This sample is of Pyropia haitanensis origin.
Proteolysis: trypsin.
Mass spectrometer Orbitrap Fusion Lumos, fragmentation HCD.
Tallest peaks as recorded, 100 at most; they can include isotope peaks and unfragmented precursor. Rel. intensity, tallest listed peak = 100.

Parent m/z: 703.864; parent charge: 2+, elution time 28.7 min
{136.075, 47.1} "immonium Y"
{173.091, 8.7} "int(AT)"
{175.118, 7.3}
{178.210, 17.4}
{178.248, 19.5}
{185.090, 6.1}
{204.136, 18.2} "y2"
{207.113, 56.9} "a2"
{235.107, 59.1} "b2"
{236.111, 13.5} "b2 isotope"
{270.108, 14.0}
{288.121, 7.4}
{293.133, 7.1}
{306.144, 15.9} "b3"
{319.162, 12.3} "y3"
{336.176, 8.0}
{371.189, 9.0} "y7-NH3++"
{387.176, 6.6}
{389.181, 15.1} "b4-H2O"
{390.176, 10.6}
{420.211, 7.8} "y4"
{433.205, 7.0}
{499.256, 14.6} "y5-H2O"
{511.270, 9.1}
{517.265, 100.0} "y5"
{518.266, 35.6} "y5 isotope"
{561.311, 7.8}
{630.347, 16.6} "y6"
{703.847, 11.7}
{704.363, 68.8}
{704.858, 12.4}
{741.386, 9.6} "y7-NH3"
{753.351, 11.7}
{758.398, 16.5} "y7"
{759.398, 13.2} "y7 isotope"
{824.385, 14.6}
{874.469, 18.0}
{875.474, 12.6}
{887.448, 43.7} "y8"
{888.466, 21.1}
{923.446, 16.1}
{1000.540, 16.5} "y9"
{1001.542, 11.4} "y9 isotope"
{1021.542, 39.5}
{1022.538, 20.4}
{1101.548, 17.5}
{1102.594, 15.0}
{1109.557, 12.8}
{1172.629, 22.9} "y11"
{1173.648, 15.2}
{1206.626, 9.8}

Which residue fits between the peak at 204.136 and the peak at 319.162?
For a gap of 115.026, the match is asparagine (N) with deamidation, with residue mass 115.027.

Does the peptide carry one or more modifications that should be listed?
Yes. The peptide carries the following: deamidation on N11.

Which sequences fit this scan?
1) YAATLEQLPTN[+0.9840]GK: 99%

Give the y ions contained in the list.
y2, y3, y4, y5, y6, y7, y8, y9 and y11.

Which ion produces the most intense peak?
m/z 517.265 is assigned as y5, that is, the last 5 residues (PTNGK), charge 1+.

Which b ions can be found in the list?
b2 and b3.

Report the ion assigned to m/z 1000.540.
That peak, m/z 1000.540, is y9: the last 9 residues (LEQLPTNGK), charge 1+.